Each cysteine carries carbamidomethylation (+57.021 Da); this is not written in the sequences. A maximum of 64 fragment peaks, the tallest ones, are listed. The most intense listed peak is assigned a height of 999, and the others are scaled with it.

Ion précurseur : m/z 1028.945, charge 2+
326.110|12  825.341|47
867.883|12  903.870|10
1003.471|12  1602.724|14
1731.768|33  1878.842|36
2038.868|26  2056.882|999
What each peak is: [(825.341, "y7"), (903.870, "y17++"), (1003.471, "b9"), (1602.724, "b16"), (1731.768, "b17 +E"), (1878.842, "b18 +F"), (2056.882, "precursor")]
Top candidate: LHVGICGEHGGDPSSVEFC - probable
Mods: only the fixed ones; Formula: C86H129N25O30S2; Theoretical neutral mass: 2055.8779 Da; Bonds covered: 6 of 18; Termini: one end was not made by the enzyme; Residues the ladder does not order: L1-H2, V3-H9, G10-D12, P13-V16

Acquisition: The protease used was trypsin.